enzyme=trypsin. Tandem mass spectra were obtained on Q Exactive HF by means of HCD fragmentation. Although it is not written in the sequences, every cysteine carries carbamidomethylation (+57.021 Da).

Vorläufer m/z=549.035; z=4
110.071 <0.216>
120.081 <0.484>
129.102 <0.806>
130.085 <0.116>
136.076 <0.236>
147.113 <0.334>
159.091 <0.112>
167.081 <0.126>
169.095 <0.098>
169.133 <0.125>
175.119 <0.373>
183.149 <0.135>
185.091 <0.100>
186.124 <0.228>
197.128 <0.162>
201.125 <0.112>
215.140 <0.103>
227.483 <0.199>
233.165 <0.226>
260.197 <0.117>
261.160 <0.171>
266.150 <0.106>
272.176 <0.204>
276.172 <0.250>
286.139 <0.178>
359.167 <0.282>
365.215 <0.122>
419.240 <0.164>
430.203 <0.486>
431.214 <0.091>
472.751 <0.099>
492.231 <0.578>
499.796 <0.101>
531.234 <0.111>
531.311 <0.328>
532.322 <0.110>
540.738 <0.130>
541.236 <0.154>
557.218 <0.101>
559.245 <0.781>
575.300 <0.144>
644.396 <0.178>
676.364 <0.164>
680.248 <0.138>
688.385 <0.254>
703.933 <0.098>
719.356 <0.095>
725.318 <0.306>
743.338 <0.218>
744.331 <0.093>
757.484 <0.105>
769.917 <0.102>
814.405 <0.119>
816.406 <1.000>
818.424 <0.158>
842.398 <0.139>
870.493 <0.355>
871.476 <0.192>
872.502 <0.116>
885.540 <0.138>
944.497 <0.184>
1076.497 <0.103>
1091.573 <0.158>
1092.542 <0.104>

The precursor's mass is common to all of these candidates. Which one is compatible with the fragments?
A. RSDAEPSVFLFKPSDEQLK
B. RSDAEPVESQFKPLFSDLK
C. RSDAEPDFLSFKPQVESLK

A. Matching b and y ions: 13 for A, 5 for B and 5 for C.

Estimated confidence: 99%
Fragment matches: 816.406 y7+, 129.102 y1-H2O+, 559.245 b5+, 430.203 b4+, 120.081 imm. F, 147.113 y1+, 725.318 b7-H2O+, 359.167 b3+, 743.338 b7+, 944.497 y8+, 676.364 y11++, 1091.573 y9+, 541.236 b5-H2O+, 842.398 b8+, 814.405 a8+, 260.197 y2+, 130.085 y1-NH3+, 557.218 int(PSDEQ), 472.751 y8++, 719.356 y6+